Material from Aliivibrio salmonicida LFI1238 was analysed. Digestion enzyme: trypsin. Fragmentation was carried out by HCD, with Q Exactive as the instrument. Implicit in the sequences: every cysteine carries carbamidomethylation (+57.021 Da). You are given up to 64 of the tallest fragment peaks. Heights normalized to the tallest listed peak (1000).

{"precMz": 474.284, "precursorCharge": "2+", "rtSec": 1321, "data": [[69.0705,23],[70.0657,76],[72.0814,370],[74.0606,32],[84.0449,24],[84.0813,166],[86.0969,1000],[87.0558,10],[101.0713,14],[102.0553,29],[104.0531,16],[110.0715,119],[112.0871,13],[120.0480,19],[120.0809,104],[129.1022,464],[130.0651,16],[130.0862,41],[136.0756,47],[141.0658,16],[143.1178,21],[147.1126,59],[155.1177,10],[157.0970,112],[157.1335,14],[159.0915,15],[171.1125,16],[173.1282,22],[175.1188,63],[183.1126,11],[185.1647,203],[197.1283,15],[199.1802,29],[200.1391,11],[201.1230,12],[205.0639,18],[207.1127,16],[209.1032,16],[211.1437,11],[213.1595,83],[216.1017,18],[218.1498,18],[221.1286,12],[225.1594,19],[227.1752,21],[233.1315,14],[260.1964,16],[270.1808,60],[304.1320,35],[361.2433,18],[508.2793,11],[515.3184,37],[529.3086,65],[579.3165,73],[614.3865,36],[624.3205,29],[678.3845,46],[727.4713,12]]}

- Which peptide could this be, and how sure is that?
  * GVIVAM(+15.99)TLK | 99%

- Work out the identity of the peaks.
  - imm L/I, 86.0969
- a2, 129.1022
- imm V, 72.0814
- internal VI-CO, 185.1647
- imm K-NH3, 84.0813
- b2, 157.0970
- internal VI, 213.1595
- y5, 579.3165
- b3, 270.1808
- y1, 147.1126
- y6, 678.3845
- y1-NH3, 130.0862
- y5-CH4SO, 515.3184
- y6-CH4SO, 614.3865
- imm T, 74.0606
- internal VA-CO, 143.1178
- y3, 361.2433
- internal VA, 171.1125
- y2, 260.1964
- imm M, 104.0531
- y7-CH4SO, 727.4713
- y4, 508.2793

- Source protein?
  Phosphoribosylamine--glycine ligase (purD, B6ENA9), residues 154 to 162.